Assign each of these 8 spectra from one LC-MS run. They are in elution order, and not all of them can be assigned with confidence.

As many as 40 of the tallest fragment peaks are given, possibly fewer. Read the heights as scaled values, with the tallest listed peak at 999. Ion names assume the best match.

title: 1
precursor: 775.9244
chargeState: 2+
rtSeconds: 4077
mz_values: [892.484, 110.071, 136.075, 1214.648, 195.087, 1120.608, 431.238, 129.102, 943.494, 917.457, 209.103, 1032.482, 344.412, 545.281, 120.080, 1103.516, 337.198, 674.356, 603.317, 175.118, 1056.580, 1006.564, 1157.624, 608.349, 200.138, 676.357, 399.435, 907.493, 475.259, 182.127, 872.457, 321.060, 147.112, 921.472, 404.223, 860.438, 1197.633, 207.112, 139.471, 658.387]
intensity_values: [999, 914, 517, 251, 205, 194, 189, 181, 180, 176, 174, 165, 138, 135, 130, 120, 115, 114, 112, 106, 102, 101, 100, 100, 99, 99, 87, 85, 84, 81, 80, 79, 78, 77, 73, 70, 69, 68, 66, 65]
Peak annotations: 147.112: y1 | 431.238: y3 | 545.281: y4 | 872.457: y7 | 943.494: y8 | 1056.580: y9 | 1157.624: y10 | 1214.648: y11 | 676.357: y12²⁺ | 200.138: b2 | 337.198: b3 | 608.349: b6 | 907.493: b9 | 1006.564: b10 | 1120.608: b11 | 129.102: y1-H2O | 182.127: b2-H2O | 195.087: internal HG | 209.103: internal AH | 110.071: Imm-H | 120.080: Imm-F
Candidates, best first:
- KAHGTIAEVVNHFK	99%
Mods: none; Error: -1.5 ppm; From protein: 1-acyl-sn-glycerol-3-phosphate acyltransferase (plsC, P26647); Neutral mass: 1549.834 Da

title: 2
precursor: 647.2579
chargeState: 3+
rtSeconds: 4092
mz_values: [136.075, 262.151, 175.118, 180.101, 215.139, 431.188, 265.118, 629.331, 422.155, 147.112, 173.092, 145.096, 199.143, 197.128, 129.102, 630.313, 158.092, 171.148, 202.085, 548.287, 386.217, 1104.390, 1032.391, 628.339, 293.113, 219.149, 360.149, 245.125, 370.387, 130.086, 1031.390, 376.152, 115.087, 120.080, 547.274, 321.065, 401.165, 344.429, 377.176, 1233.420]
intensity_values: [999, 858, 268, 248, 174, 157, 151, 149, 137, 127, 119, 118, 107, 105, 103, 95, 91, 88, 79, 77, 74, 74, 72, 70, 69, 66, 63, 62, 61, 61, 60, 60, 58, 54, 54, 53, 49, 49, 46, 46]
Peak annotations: 147.112: y1 | 548.287: y5 | 1233.420: y9 | 293.113: b2 | 422.155: b3 | 129.102: y1-H2O | 130.086: y1-NH3 | 265.118: a2 | 136.075: Imm-Y
Candidates, best first:
- YEEITASC[Glutathione]SCGNVMK	35%
Neutral mass: 1938.752 Da

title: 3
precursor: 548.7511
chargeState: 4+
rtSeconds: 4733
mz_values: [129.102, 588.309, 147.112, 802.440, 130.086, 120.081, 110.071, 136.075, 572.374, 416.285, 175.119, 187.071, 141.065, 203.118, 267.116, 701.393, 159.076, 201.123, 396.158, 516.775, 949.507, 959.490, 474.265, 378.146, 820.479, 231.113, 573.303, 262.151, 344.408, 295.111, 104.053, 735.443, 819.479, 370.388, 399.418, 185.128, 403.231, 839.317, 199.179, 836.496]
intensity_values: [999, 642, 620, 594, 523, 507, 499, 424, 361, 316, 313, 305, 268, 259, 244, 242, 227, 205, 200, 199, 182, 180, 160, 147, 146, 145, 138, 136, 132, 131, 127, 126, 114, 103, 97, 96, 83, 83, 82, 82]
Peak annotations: 147.112: y1 | 416.285: y4 | 572.374: y6 | 735.443: y7 | 187.071: b2 | 839.317: b15²⁺ | 129.102: y1-H2O | 130.086: y1-NH3 | 159.076: a2 | 110.071: Imm-H | 136.075: Imm-Y
Candidates, best first:
- ADIDYNTSEAHTTYGVIGVK plus a calcium ion in place of two protons (+37.947 Da), site not determined	40%
Neutral mass: 2190.975 Da

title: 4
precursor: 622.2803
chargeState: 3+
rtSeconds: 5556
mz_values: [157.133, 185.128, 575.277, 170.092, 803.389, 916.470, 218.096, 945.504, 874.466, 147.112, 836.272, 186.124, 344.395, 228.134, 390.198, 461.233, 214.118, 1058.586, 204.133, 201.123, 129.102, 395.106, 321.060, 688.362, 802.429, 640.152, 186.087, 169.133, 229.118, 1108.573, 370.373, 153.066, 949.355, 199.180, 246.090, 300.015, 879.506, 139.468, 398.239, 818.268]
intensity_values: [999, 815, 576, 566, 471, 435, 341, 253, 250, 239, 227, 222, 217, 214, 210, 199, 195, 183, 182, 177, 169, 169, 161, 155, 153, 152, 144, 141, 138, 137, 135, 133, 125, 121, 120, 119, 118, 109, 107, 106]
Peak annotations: 147.112: y1 | 204.133: y2 | 390.198: y4 | 461.233: y5 | 575.277: y6 | 688.362: y7 | 803.389: y8 | 916.470: y9 | 640.152: b6 | 836.272: b8 | 949.355: b9 | 129.102: y1-H2O | 186.124: y2-H2O | 818.268: b8-H2O
Candidates, best first:
- ASNQGEPVILDINADAGK and an iron(III) ion in place of three protons (+52.911 Da), position not fixed by the fragments	90%
From protein: Septum site-determining protein MinD (minD, P0AEZ5); Neutral mass: 1863.819 Da

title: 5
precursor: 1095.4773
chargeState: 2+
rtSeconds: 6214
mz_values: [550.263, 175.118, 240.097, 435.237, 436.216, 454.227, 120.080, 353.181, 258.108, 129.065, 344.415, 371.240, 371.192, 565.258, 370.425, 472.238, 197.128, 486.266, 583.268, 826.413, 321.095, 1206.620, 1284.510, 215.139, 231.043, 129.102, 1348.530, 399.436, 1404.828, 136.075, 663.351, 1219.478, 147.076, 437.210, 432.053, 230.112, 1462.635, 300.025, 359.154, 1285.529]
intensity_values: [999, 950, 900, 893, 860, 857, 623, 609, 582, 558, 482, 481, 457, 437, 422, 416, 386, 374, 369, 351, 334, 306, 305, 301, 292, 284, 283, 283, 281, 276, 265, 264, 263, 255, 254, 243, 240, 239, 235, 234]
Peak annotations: 175.118: y1 | 435.237: y3 | 550.263: y4 | 663.351: y5 | 826.413: y6 | 1348.530: y8 | 258.108: b2 | 371.192: b3 | 472.238: b4 | 371.240: y3-CH4SO | 486.266: y4-CH4SO | 240.097: b2-H2O | 353.181: b3-H2O | 454.227: b4-H2O | 583.268: b5-H2O | 230.112: a2 | 197.128: internal LT-H2O | 215.139: internal LT | 359.154: internal TEQ | 136.075: Imm-Y
Candidates, best first:
- EQLTEQLNC[Glutathione]YLDLM[Oxidation]R	90%
Mods: glutathionylation on C9 and oxidation on M14; Error: -1.8 ppm; From protein: Glycerol-3-phosphate acyltransferase (plsB, P58130); Neutral mass: 2188.940 Da

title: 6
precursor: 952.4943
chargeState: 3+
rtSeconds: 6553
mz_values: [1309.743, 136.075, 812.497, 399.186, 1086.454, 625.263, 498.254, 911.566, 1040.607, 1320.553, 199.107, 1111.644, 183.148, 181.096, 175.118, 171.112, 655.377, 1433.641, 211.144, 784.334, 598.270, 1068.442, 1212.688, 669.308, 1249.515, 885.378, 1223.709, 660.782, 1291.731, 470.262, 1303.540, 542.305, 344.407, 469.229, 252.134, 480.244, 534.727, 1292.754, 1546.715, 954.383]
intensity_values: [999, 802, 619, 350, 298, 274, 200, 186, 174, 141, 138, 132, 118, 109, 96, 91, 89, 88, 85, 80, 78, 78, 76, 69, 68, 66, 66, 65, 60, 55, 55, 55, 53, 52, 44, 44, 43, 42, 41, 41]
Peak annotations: 175.118: y1 | 812.497: y7 | 911.566: y8 | 1040.607: y9 | 1111.644: y10 | 1212.688: y11 | 1309.743: y12 | 655.377: y12²⁺ | 211.144: b2 | 469.229: b4 | 598.270: b5 | 669.308: b6 | 784.334: b7 | 885.378: b8 | 1086.454: b10 | 1249.515: b11 | 1320.553: b12 | 1433.641: b13 | 1546.715: b14 | 1291.731: y12-H2O | 1068.442: b10-H2O | 1303.540: b12-NH3 | 183.148: a2 | 171.112: internal PT-CO | 181.096: internal PT-H2O | 199.107: internal PT | 399.186: internal PTAE | 498.254: internal PTAEV | 136.075: Imm-Y
Candidates, best first:
- PLEEEADTSNYALIPTAEVPLTNLVR	99%
Mods: none; Error: +0.4 ppm; From protein: Serine--tRNA ligase (serS, P0A8L3); Neutral mass: 2854.461 Da

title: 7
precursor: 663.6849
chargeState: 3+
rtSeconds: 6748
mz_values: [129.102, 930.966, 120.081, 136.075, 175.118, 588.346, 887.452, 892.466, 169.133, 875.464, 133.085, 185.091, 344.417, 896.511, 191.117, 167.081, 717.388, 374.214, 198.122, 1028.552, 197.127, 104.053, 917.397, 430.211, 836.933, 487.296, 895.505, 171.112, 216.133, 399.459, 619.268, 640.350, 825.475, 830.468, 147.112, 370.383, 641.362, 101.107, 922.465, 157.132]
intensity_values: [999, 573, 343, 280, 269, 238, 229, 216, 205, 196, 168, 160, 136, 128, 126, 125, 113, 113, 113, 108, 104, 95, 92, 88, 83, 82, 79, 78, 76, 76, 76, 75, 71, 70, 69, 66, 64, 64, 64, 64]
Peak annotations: 175.118: y1 | 374.214: y3 | 487.296: y4 | 588.346: y5 | 717.388: y6 | 830.468: y7 | 836.933: y15²⁺ | 887.452: y16²⁺ | 930.966: y17²⁺ | 216.133: b2 | 922.465: y17-NH3²⁺ | 198.122: b2-H2O | 101.107: a1 | 136.075: Imm-Y
Candidates, best first:
- KSTAESIVYSALETLAQR with a sodium ion in place of a proton (+21.982 Da) (unlocalised)	90%
From protein: Small ribosomal subunit protein uS7 (rpsG, P66607); Neutral mass: 1988.033 Da

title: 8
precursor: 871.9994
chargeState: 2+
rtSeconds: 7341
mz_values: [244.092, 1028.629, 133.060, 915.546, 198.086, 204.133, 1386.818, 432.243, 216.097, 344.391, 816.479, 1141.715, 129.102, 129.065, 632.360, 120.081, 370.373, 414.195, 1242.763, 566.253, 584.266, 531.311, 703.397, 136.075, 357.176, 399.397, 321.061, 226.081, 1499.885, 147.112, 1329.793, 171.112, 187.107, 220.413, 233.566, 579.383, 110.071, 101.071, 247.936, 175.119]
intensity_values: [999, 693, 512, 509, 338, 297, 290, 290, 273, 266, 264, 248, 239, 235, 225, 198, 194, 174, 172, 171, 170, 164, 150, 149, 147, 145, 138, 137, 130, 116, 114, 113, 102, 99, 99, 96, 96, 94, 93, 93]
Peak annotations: 147.112: y1 | 204.133: y2 | 432.243: y4 | 531.311: y5 | 632.360: y6 | 703.397: y7 | 816.479: y8 | 915.546: y9 | 1028.629: y10 | 1141.715: y11 | 1242.763: y12 | 1329.793: y13 | 1386.818: y14 | 1499.885: y15 | 244.092: b2 | 357.176: b3 | 414.195: b4 | 129.102: y1-H2O | 187.107: y2-NH3 | 226.081: b2-H2O | 584.266: b6-H2O | 216.097: a2 | 171.112: internal LG | 101.071: Imm-Q
Candidates, best first:
- N[Deamidated]QLGSTIIVLATVVEGK	90%
- NQ[Deamidated]LGSTIIVLATVVEGK	10%
The doubt is over which residue is modified.
Mods: deamidation on N1; Error: +1.0 ppm; From protein: Alanine--tRNA ligase (alaS, P00957); Neutral mass: 1741.984 Da

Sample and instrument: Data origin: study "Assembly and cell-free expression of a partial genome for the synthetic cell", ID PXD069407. A multicistronic plasmid carrying several genes relevant to a synthetic cell, forming a partial minimal genome, was expressed in the recombinant PURE cell-free system. Sample details: material: cell-free expression reaction (PURE system); time: 16 h at 37 °C; extract: tryptic digest. Cleavage enzyme: trypsin. The peptides were measured on Q Exactive.